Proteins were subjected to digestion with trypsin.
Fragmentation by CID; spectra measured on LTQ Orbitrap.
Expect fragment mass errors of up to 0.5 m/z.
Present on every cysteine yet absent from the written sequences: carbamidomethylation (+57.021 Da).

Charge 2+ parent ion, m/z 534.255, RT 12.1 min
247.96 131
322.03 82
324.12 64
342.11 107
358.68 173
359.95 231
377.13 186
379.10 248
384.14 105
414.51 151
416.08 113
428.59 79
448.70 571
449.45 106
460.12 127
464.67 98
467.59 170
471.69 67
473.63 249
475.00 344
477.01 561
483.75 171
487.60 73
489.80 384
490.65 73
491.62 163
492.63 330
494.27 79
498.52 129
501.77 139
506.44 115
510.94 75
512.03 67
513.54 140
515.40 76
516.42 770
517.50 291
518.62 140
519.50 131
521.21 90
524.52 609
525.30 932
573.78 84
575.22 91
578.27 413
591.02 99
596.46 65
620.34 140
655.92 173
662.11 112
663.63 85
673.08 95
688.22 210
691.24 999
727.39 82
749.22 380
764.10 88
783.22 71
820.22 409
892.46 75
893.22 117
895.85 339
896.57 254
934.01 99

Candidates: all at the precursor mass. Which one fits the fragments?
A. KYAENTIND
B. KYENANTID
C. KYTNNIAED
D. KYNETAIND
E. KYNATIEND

Answer: E (KYNATIEND). Matched b and y ion counts: 5 for A, 2 for B, 2 for C, 5 for D and 11 for E.

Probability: 99%
Ions assigned:
ion	m/z
y2	247.96
y3-NH3	359.95
y3	377.13
b4-NH3	460.12
b4	477.01
y4	489.80
y4 iso1	490.65
precursor-H2O 2+	525.30
b5	578.27
y5	591.02
y6	662.11
b6	691.24
b7	820.22